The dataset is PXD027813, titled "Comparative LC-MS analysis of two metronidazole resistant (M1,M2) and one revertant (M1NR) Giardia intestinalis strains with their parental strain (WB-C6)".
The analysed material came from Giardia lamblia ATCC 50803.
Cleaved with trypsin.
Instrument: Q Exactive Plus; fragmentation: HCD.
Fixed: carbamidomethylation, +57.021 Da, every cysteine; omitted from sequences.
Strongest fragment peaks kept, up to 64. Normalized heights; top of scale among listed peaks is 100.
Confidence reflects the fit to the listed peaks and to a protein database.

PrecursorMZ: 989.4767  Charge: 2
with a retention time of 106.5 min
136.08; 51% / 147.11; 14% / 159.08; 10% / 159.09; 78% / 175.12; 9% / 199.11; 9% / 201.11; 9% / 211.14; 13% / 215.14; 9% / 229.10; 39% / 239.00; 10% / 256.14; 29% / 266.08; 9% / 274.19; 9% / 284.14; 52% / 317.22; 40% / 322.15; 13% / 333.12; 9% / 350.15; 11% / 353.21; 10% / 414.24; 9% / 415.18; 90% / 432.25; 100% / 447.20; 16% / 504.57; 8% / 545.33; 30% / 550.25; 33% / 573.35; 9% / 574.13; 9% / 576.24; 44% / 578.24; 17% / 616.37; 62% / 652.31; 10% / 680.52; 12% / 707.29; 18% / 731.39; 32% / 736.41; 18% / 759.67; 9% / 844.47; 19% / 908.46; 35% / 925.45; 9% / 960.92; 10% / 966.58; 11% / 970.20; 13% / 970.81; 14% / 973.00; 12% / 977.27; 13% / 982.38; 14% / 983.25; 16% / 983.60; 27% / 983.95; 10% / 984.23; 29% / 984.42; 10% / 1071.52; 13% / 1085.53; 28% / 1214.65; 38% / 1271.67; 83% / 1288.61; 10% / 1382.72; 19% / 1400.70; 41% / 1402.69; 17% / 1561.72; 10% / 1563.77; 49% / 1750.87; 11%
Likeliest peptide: MPWYEGPCLIDAIDGLK [99%]
Formula: C90H136N20O26S2; Intensity explained: 68%; Cleavages seen: 12 of 16; Measured neutral mass: 1976.939 Da
Fragment assignments:
136.08; 51% [immonium Y] / 147.11; 14% [y1] / 159.08; 10% [none] / 159.09; 78% [immonium W] / 175.12; 9% [none] / 199.11; 9% [none] / 201.11; 9% [a2] / 211.14; 13% [none] / 215.14; 9% [none] / 229.10; 39% [b2] / 239.00; 10% [none] / 256.14; 29% [int PW-28] / 266.08; 9% [none] / 274.19; 9% [none] / 284.14; 52% [int PW] / 317.22; 40% [y3] / 322.15; 13% [int WY-28] / 333.12; 9% [none] / 350.15; 11% [int WY] / 353.21; 10% [none] / 414.24; 9% [y4-18] / 415.18; 90% [b3] / 432.25; 100% [y4] / 447.20; 16% [int PWY] / 504.57; 8% [none] / 545.33; 30% [y5] / 550.25; 33% [a4] / 573.35; 9% [none] / 574.13; 9% [none] / 576.24; 44% [int PWYE] / 578.24; 17% [b4] / 616.37; 62% [y6] / 652.31; 10% [none] / 680.52; 12% [none] / 707.29; 18% [b5] / 731.39; 32% [y7] / 736.41; 18% [none] / 759.67; 9% [none] / 844.47; 19% [y8] / 908.46; 35% [none] / 925.45; 9% [none] / 960.92; 10% [none] / 966.58; 11% [none] / 970.20; 13% [none] / 970.81; 14% [none] / 973.00; 12% [none] / 977.27; 13% [none] / 982.38; 14% [none] / 983.25; 16% [none] / 983.60; 27% [none] / 983.95; 10% [none] / 984.23; 29% [none] / 984.42; 10% [none] / 1071.52; 13% [none] / 1085.53; 28% [none] / 1214.65; 38% [y11] / 1271.67; 83% [y12] / 1288.61; 10% [none] / 1382.72; 19% [y13-18] / 1400.70; 41% [y13] / 1402.69; 17% [none] / 1561.72; 10% [none] / 1563.77; 49% [y14] / 1750.87; 11% [none]